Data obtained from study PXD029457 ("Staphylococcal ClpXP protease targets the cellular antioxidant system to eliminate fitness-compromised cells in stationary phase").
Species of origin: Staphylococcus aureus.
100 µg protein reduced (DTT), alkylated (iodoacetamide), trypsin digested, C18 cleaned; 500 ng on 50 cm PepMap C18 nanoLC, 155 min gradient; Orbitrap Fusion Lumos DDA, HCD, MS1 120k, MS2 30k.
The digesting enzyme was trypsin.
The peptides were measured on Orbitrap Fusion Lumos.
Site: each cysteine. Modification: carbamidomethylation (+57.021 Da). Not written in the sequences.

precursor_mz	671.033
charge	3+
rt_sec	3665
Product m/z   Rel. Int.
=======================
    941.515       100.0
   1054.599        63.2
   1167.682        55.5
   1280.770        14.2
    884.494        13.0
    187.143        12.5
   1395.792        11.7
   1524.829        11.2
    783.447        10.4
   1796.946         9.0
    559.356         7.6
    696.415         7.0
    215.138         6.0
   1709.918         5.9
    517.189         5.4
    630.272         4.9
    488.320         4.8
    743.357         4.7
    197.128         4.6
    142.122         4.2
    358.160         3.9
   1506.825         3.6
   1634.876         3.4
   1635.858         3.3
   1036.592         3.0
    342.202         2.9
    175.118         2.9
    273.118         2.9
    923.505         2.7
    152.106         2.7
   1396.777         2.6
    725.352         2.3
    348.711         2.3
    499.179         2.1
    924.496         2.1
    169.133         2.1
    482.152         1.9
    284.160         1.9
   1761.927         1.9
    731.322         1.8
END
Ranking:
- LTSGQEDILIGTSHASLIR | high
Theoretical neutral mass: 2010.0746 Da | Intensity explained: 91% | Bonds covered: 14 of 18 | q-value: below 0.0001 | Precursor neutral mass: 2010.077 Da | Stretches of unproven order: L1-T2, G4-Q5, S16-I18
Labelled peaks:
941.515,y9+
1054.599,y10+
1167.682,y11+
1280.770,y12+
884.494,y8+
187.143,a2+
1395.792,y13+
1524.829,y14+
783.447,y7+
1796.946,y17+
559.356,y5+
696.415,y6+
215.138,b2+
1709.918,y16+
488.320,y4+
197.128,b2-H2O+
358.160,internal EDI
1506.825,y14-H2O+
1634.876,y15-H2O+
1635.858,y15-NH3+
1036.592,y10-H2O+
342.202,internal DIL
175.118,y1+
273.118,internal SGQ
923.505,y9-H2O+
348.711,y6++
924.496,y9-NH3+
284.160,b3-H2O+
731.322,b7+